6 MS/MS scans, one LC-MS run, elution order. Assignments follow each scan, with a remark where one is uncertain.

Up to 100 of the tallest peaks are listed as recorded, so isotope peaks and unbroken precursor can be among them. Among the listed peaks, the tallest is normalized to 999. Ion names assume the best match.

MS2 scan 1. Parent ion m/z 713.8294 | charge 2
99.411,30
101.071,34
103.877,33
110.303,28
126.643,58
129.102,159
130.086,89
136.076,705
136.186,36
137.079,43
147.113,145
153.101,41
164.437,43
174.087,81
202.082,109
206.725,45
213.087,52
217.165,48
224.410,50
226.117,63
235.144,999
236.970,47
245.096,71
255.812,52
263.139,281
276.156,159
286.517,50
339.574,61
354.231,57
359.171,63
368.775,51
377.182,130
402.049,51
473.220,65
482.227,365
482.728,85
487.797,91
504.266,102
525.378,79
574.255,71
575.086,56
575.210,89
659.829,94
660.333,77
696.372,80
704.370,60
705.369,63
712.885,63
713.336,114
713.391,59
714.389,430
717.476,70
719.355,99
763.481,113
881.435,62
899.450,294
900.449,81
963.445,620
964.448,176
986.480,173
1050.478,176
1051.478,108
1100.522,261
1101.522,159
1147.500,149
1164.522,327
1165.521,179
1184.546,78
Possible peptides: no peptide assigned

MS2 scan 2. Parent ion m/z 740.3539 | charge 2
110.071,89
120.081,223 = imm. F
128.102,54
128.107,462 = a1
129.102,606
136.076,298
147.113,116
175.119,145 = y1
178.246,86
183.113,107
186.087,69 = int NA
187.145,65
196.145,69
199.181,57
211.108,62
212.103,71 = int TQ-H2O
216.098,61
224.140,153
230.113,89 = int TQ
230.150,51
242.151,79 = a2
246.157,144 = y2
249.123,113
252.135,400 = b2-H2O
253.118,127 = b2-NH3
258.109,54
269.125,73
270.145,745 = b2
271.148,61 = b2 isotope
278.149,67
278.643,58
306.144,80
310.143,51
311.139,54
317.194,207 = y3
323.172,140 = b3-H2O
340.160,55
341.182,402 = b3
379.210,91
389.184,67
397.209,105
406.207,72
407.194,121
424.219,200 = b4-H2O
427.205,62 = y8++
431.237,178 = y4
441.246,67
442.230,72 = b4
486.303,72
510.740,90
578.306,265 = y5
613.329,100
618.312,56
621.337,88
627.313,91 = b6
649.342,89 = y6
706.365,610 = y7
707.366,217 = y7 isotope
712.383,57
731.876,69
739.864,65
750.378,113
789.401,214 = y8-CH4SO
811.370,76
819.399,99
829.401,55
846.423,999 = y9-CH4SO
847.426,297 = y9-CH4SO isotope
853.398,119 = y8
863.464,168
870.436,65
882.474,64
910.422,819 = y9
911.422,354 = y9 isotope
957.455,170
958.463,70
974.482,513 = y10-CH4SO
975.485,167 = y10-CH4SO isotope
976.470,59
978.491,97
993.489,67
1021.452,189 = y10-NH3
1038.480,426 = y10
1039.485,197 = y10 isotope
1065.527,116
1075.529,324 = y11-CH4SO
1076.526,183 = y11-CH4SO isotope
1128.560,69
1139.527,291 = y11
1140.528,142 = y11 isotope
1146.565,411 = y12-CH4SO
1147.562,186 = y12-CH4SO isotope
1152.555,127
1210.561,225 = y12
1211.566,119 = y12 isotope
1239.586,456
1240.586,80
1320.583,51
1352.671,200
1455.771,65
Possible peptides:
1) [+42.0106]-INATQGM[+15.9949]GAFNAAR (confidence 0.70)

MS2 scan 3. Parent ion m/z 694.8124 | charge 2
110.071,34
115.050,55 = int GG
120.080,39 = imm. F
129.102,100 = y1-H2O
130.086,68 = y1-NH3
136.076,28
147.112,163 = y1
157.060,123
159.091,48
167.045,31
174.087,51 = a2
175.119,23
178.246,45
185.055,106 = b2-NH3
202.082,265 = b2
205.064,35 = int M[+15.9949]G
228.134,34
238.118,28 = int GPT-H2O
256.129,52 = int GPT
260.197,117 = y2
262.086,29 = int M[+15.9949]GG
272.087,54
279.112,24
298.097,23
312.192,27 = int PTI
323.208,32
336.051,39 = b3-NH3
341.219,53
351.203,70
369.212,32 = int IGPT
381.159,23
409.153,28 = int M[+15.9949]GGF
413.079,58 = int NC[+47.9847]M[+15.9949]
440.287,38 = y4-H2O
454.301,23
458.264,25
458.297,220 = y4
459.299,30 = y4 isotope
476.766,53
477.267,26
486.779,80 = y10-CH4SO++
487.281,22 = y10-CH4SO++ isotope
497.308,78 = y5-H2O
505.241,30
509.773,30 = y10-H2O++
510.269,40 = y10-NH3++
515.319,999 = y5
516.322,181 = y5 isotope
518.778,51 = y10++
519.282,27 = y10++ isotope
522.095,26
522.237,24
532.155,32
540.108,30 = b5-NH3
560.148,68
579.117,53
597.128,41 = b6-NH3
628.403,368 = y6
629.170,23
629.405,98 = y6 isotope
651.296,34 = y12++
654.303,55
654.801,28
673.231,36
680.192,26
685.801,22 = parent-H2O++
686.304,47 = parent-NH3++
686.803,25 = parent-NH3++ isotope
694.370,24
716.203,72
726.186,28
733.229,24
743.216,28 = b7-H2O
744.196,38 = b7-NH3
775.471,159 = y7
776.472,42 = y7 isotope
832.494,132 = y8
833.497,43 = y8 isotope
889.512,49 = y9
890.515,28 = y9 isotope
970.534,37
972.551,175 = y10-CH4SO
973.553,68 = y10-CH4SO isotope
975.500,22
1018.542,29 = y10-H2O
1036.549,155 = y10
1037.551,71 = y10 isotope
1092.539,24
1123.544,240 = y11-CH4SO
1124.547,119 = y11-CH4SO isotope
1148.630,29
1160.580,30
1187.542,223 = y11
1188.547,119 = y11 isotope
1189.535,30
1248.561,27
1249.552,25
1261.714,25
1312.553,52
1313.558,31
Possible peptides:
1) SNC[+47.9847]M[+15.9949]GGFIGPTIK (confidence 0.90)
Calculated monoisotopic mass: 1387.6112 Da

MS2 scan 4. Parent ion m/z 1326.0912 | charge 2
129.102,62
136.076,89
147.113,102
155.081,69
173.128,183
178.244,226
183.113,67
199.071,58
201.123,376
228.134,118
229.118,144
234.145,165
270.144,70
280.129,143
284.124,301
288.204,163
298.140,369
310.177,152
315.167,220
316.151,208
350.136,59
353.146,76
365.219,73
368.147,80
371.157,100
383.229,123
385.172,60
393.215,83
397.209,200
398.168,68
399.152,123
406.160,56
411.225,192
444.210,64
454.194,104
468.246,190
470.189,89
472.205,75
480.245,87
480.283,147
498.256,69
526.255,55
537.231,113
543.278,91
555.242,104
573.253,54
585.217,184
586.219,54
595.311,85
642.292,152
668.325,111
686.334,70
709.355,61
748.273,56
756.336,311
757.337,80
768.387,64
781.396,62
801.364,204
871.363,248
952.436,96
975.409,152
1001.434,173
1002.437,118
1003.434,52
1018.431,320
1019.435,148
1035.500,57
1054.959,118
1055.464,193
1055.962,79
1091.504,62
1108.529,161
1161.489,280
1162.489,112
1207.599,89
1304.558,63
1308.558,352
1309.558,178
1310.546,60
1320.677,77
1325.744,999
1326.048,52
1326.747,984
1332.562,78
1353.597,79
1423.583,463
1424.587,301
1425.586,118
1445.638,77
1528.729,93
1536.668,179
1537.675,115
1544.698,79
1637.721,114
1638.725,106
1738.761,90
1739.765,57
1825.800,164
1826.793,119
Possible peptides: unknown

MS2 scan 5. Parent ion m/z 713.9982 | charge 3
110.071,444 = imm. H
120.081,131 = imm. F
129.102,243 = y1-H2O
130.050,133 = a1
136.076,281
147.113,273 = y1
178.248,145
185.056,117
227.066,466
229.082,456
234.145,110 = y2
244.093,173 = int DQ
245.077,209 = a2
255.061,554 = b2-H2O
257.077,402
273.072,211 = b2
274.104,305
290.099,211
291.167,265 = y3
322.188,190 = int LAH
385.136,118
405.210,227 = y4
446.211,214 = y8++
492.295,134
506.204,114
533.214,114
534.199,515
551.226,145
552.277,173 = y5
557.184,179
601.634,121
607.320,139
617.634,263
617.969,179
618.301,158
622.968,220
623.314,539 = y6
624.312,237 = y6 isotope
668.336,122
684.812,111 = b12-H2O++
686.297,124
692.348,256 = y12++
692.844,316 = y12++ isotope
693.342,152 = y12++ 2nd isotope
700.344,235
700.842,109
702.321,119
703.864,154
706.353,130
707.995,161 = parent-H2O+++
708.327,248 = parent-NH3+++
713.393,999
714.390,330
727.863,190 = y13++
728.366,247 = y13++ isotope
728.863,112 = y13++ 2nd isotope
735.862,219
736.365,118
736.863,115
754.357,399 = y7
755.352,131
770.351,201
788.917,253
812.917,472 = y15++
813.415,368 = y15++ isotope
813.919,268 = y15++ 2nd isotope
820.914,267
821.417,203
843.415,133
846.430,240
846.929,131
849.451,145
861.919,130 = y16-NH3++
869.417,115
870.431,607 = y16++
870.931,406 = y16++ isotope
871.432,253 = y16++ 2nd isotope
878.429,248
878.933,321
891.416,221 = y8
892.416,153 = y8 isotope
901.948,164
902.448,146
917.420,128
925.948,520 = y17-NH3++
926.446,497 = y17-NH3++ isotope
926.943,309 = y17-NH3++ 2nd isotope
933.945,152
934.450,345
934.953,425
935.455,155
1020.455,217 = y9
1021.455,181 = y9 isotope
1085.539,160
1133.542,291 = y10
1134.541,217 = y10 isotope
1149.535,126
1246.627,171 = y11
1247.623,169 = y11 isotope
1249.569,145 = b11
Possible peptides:
1) [+42.0106]-DDQDGLAHLLEHMAFNGSK (confidence 0.60)

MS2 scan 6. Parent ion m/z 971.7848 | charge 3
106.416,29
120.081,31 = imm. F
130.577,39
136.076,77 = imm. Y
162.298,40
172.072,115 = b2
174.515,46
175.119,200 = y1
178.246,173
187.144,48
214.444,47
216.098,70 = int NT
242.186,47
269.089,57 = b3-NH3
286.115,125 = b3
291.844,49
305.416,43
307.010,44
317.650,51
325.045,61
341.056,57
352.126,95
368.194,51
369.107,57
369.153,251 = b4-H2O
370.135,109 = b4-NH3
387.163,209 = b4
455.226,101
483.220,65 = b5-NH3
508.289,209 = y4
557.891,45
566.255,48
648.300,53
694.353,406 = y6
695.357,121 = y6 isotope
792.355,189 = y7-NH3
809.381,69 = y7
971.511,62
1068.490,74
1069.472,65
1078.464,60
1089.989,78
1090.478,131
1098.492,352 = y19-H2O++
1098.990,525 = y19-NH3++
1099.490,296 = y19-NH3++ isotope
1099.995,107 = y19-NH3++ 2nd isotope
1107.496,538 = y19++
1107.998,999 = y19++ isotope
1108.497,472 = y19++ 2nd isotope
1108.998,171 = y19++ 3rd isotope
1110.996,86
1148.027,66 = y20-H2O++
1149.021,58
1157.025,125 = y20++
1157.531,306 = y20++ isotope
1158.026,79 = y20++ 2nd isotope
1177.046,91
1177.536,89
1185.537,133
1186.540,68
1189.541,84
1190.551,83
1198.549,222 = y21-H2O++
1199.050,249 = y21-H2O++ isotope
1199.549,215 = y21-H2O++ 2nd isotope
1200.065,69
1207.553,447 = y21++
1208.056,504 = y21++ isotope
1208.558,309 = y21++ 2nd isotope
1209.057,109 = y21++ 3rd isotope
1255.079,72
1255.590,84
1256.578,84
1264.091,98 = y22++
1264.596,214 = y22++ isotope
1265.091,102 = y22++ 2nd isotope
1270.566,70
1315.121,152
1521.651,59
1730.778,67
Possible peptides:
1) NGNTITVPAGQYILYGQFEDGEYGIR with a calcium ion in place of two protons (+37.947 Da); the site is not settled (confidence 0.40)

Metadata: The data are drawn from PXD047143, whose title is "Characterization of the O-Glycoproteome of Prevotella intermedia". Sample species: Prevotella intermedia ATCC 25611 = DSM 20706. Conditions of this sample: strain: ATCC 25611. The peptides result from digestion with trypsin. The data come from Orbitrap Fusion Lumos.